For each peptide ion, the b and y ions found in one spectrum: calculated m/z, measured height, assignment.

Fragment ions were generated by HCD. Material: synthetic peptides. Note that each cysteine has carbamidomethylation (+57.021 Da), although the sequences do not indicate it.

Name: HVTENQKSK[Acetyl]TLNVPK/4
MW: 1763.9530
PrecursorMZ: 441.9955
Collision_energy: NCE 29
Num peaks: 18
147.113 24 y1
237.135 31 b2
244.166 100 y2
291.138 2 b5 2+
338.182 9 b3
343.234 12 y3
421.261 6 y7 2+
457.277 37 y4
462.730 12 b8 2+
467.225 17 b4
507.939 7 b13 3+
528.824 4 y9 2+
547.783 12 b9 2+
570.361 11 y5
581.268 9 b5
598.307 13 b10 2+
671.409 9 y6
709.326 9 b6

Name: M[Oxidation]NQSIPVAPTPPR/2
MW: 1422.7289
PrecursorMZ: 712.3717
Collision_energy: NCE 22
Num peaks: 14
262.086 6 b2
369.224 7 y3
390.144 15 b3
477.176 7 b4
567.325 15 y5
590.260 21 b5
638.362 9 y6
786.381 3 b7
834.483 100 y8
857.419 6 b8
947.567 6 y9
1034.599 10 y10
1055.519 3 b10
1162.658 3 y11

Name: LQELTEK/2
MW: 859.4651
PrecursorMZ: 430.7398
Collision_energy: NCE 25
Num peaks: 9
147.113 5 y1
242.150 32 b2
276.155 5 y2
371.193 6 b3
374.198 6 y6 2+
377.203 12 y3
490.287 12 y4
619.330 100 y5
747.388 46 y6

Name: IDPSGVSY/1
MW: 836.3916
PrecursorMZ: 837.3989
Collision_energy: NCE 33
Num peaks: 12
182.081 45 y1
229.118 9 b2
269.113 30 y2
368.182 5 y3
413.203 4 b4
425.203 8 y4
470.225 29 b5
512.235 8 y5
569.293 67 b6
609.288 100 y6
656.325 18 b7
724.315 4 y7

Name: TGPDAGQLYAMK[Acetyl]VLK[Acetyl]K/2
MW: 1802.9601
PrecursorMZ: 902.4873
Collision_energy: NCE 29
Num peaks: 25
147.113 15 y1
159.076 4 b2
256.129 7 b3
317.218 64 y2
371.156 30 b4
430.302 57 y3
442.193 31 b5
499.215 11 b6
529.371 40 y4
627.273 18 b7
699.476 32 y5
740.357 22 b8
823.453 42 y14 2+
830.517 41 y6
851.963 3 y15 2+
901.554 70 y7
974.458 7 b10
1064.617 100 y8
1177.701 65 y9
1275.604 5 b12
1305.760 21 y10
1362.781 59 y11
1374.672 3 b13
1433.818 16 y12
1548.845 7 y13

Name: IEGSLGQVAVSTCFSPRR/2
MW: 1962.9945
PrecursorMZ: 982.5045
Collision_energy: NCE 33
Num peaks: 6
175.119 25 y1
243.134 8 b2
387.187 8 b4
861.441 100 y16 2+
1010.484 8 y8
1180.589 17 y10

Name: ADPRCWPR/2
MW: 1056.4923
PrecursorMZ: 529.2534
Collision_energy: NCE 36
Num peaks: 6
175.119 5 y1
272.172 2 y2
387.695 2 y5 2+
436.221 100 y6 2+
458.251 1 y3
618.282 8 y4

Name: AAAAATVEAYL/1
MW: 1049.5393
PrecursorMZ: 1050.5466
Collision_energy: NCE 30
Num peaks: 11
132.102 8 y1
143.081 11 b2
214.119 47 b3
285.156 100 b4
295.165 18 y2
356.193 79 b5
366.202 6 y3
457.241 59 b6
556.309 26 b7
685.352 68 b8
756.389 39 b9

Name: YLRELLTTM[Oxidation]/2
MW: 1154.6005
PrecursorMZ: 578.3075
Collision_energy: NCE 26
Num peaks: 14
166.053 100 y1
267.101 72 y2
277.155 3 b2
368.149 26 y3
433.256 4 b3
481.233 9 y4
495.785 1 b8 2+
562.298 3 b4
675.382 21 b5
788.466 72 b6
879.460 9 y7
889.514 69 b7
990.562 63 b8
992.544 2 y8

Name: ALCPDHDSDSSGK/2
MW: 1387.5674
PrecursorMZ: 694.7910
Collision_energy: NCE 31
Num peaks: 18
147.113 8 y1
185.128 15 b2
204.134 13 y2
291.166 11 y3
345.159 22 b3
378.198 21 y4
416.675 6 y8 2+
522.715 32 y10 2+
580.257 12 y6
602.730 64 y11 2+
659.272 7 y12 2+
695.284 39 y7
832.343 20 y8
947.370 7 y9
1011.384 9 b9
1044.423 100 y10
1185.448 4 b11
1204.453 17 y11

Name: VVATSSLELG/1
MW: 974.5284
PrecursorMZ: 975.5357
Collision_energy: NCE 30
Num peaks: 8
189.123 19 y2
199.144 100 b2
270.181 68 b3
371.229 59 b4
458.261 20 b5
545.293 28 b6
658.377 39 b7
787.420 57 b8

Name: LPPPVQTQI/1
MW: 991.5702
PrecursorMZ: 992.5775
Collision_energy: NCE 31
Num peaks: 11
211.144 15 b2
260.160 2 y2
308.197 6 b3
489.267 2 y4
504.318 5 b5
632.377 9 b6
685.388 8 y6
733.424 4 b7
782.441 100 y7
861.483 8 b8
879.493 71 y8

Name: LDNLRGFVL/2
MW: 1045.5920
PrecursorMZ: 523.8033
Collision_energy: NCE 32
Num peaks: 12
132.102 48 y1
229.118 20 b2
231.170 17 y2
343.161 7 b3
591.361 12 y5
612.346 9 b5
669.368 9 b6
704.445 10 y6
816.436 100 b7
818.488 65 y7
915.505 60 b8
933.515 62 y8